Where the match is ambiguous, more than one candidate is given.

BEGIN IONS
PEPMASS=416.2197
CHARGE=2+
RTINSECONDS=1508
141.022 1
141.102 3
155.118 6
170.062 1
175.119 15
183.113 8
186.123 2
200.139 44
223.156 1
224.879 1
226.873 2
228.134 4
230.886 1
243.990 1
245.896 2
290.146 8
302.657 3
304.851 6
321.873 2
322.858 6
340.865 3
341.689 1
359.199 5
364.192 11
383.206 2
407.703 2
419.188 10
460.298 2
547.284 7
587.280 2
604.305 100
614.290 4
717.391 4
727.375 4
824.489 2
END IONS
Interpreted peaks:
ion	m/z
y1+	175.119
internal GK	186.123
a2+	200.139
b2+	228.134
y2+	290.146
y5++	302.657
y6++	359.199
prec-NH3++	407.703
y3+	419.188
y4+	547.284
y5-NH3+	587.280
y5+	604.305
y6+	717.391
Proposed sequence: NIGKEDR (99%)
Theoretical neutral mass: 830.4246 Da
Precursor mass error: +0.3 ppm
Intensity explained: 74%
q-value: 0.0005
Measured neutral mass: 830.425 Da

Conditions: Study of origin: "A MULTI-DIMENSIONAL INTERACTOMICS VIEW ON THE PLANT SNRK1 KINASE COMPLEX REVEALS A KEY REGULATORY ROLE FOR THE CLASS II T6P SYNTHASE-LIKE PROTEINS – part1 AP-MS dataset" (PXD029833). The origin of the sample is Arabidopsis thaliana. Proteolysis: trypsin.